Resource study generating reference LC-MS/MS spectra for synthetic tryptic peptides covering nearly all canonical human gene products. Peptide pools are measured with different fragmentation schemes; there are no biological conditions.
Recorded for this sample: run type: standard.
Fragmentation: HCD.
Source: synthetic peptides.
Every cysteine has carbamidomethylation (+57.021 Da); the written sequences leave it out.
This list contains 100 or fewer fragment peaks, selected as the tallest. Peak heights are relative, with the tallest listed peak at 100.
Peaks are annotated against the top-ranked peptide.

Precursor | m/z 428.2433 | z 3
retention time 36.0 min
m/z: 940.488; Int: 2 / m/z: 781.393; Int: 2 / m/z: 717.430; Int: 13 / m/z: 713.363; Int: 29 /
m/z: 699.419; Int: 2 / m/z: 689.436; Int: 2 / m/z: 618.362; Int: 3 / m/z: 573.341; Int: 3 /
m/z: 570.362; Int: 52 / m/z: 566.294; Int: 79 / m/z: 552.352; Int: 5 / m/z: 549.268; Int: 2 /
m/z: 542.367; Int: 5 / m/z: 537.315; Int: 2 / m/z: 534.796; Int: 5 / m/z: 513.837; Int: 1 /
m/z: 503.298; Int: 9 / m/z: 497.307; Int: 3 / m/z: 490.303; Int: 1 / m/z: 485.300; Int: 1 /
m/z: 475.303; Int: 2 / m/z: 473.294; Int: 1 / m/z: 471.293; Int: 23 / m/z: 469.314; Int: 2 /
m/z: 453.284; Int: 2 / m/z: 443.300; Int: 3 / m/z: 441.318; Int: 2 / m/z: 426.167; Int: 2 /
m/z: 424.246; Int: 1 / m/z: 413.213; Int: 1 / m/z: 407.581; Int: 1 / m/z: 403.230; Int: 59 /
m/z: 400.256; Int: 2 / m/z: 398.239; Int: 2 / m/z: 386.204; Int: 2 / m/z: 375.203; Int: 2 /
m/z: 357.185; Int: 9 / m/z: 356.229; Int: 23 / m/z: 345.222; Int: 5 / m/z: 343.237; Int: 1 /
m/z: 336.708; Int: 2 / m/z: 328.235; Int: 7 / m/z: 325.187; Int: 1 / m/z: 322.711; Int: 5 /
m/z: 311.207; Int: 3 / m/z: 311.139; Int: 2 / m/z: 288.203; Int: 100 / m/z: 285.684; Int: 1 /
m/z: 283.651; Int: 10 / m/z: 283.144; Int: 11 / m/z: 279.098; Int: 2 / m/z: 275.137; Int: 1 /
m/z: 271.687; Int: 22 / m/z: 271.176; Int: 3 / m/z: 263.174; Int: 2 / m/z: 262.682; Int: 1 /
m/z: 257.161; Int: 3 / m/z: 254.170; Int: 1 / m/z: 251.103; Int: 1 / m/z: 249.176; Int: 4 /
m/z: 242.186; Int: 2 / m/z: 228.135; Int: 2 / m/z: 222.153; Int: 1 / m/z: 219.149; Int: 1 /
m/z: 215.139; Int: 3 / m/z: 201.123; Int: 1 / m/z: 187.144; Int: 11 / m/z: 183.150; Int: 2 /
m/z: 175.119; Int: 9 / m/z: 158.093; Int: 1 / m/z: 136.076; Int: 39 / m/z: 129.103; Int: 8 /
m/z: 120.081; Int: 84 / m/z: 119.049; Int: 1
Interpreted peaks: 175.119 [y1 +R], 288.203 [y2 +L], 403.230 [y3 +D], 566.294 [y4 +Y], 283.651 [y4 2+], 713.363 [y5 +F], 357.185 [y5 2+], 940.488 [y8 +GAV], 534.796 [y9 2+ +K], 215.139 [b2 +TL], 343.237 [b3 +K], 400.256 [b4 +G], 471.293 [b5 +A], 570.362 [b6 +V], 285.684 [b6 2+], 717.430 [b7 +F], 158.093 [y1-NH3], 271.176 [y2-NH3], 386.204 [y3-NH3], 549.268 [y4-NH3], 275.137 [y4-NH3 2+], 453.284 [b5-H2O], 552.352 [b6-H2O], 699.419 [b7-H2O], 187.144 [a2], 443.300 [a5], 542.367 [a6], 689.436 [a7], 228.135 [int(GAV)], 242.186 [int(LK)], 251.103 [int(YD-CO)], 257.161 [int(KGA)], 279.098 [int(YD)], 283.144 [int(FY-CO)], 311.139 [int(FY)], 356.229 [int(KGAV)], 375.203 [int(GAVF)], 426.167 [int(FYD)], 120.081 [immonium F], 136.076 [immonium Y]
Best match: TLKGAVFYDLR [near certain, 99%]
PTMs: none
Molecular formula: C60H95N15O16
Calculated mass: 1281.7081 Da
Mass error: -0.0 ppm
Intensity explained: 85%
Bonds covered: 9 of 10
Observed mass: 1281.708 Da
Order not shown by the fragments: T1-L2